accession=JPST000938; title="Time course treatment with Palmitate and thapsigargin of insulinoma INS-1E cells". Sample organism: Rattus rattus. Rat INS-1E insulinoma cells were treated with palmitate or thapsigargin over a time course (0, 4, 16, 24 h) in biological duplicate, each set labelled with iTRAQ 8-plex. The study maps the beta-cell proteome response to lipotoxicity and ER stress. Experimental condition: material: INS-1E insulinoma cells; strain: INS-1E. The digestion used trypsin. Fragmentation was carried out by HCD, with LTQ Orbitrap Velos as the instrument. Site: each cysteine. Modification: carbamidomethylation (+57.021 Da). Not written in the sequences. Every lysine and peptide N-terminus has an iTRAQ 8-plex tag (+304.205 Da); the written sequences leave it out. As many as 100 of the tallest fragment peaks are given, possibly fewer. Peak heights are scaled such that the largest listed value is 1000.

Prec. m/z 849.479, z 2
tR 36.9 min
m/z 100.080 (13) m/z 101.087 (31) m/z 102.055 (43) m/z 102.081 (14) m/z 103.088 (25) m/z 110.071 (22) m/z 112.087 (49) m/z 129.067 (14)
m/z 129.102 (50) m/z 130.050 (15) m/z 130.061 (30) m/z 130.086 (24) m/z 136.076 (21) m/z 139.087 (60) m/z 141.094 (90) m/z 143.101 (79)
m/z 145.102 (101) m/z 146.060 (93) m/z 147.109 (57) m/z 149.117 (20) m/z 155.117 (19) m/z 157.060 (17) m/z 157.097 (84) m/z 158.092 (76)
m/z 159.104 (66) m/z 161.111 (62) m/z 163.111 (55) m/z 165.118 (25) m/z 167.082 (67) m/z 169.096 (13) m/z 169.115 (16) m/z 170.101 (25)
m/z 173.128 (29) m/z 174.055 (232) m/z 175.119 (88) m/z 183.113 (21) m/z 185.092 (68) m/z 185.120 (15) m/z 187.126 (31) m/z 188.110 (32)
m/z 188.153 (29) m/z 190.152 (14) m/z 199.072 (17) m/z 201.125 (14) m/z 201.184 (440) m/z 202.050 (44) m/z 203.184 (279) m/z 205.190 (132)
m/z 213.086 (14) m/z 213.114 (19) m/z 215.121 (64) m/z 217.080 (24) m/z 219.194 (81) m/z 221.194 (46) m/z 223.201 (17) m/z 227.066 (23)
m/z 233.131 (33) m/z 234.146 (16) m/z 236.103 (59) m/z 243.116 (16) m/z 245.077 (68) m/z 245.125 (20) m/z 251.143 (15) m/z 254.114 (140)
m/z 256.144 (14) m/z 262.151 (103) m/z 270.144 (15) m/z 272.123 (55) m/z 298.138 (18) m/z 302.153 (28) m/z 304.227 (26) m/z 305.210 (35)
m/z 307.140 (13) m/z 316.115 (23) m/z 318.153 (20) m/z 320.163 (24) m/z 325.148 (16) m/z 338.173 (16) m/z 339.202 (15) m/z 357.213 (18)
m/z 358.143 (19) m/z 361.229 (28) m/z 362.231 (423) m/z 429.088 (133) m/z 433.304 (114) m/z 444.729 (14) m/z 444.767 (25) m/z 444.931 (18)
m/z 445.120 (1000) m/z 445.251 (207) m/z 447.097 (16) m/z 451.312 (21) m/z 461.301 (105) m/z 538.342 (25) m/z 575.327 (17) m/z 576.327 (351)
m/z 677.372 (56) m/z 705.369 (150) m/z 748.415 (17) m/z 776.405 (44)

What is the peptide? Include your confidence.
GVDEAPSSISK 99%

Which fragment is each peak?
immonium E (102.055), tag ion (305.210), b1 (362.231), a2 (433.304), y1 (451.312), b2 (461.301), y2 (538.342), b3 (576.327), a4 (677.372), b4 (705.369), a5 (748.415), b5 (776.405)

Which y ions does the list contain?
y1 and y2.

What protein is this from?
Snf2-related CREBBP activator protein (Srcap, A0A8I5ZYJ1, Rattus norvegicus), residues 2920 to 2930 (shared; other genes: 1).

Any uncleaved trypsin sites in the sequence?
None.